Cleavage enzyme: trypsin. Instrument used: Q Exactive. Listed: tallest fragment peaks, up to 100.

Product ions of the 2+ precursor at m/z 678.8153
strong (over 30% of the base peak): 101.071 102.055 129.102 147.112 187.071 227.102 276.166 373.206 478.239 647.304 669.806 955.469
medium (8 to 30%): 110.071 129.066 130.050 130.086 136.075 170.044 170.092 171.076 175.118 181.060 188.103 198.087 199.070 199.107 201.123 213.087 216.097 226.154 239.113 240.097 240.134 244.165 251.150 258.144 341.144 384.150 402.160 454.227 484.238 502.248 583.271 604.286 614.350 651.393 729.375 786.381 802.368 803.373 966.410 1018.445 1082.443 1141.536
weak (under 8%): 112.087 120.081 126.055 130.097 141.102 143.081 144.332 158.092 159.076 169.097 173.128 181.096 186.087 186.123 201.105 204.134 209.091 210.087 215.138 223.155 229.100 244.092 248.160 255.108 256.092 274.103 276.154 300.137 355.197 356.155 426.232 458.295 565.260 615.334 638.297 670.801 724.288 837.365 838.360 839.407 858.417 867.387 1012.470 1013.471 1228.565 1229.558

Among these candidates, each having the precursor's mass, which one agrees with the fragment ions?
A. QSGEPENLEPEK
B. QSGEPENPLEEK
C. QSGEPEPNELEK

Which one? A, QSGEPENLEPEK.

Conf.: 99%
Identified fragments: {"101.071": "a1", "102.055": "immonium E", "129.102": "y1-18", "130.086": "y1-17", "147.112": "y1", "188.103": "a2", "198.087": "b2-18", "199.070": "b2-17", "216.097": "b2", "255.108": "b3-18", "256.092": "b3-17", "258.144": "y2-18", "274.103": "internal-SGE", "276.154": "y2", "341.144": "internal-PEN", "355.197": "y3-18", "373.206": "y3", "384.150": "b4-18", "402.160": "b4", "454.227": "internal-PENL", "478.239": "y8^2+", "484.238": "y4-18", "502.248": "y4", "583.271": "internal-PENLE", "615.334": "y5", "669.806": "precursor-18^2+", "724.288": "b7-18", "729.375": "y6", "837.365": "b8-18", "838.360": "b8-17", "858.417": "y7", "955.469": "y8", "966.410": "b9-18", "1141.536": "y10", "1228.565": "y11", "1229.558": "y11 13C"}